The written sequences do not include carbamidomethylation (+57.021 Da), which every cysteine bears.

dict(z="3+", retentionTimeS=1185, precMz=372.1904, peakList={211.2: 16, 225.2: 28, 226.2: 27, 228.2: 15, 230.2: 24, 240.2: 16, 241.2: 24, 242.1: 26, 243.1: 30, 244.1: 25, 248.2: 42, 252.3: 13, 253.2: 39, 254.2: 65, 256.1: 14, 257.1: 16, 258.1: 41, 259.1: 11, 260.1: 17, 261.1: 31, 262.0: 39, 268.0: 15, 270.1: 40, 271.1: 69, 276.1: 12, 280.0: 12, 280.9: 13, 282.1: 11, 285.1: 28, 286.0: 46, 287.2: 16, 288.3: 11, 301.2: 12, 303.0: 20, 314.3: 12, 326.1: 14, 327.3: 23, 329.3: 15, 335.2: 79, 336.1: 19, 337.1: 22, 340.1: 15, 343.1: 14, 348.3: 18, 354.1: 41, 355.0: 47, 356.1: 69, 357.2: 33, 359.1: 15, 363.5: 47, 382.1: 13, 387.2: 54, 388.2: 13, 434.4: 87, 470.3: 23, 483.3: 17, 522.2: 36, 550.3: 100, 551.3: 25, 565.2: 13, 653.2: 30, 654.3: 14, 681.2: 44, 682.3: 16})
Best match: TREYMVSTK - 0.99
Precursor mass error: +0.5 ppm | Matched intensity: 26% | Bonds covered: 5 of 8 | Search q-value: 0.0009 | From protein: Putative lipoprotein YvcA (yvcA, O06965) | Residues: 58-66 | Organism: Bacillus subtilis | Measured neutral mass: 1113.549 Da | Stretches of unproven order: T1-R2, M5-V6, T8-K9
Ion assignments: {"230.2": "a2+ or y2-H2O+", "240.2": "b2-H2O+", "248.2": "y2+", "258.1": "b2+", "335.2": "y3+", "387.2": "b3+", "388.2": "b3+ isotope", "434.4": "b7++", "550.3": "b4+", "551.3": "b4+ isotope"}

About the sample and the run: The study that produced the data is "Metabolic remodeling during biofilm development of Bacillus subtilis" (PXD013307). Sample: Bacillus subtilis subsp. subtilis NCIB 3610 = ATCC 6051 = DSM 10. The digest was prepared with trypsin. For these spectra the fragmentation method was HCD. Fragments were measured at unit resolution, so match them within 0.5 m/z.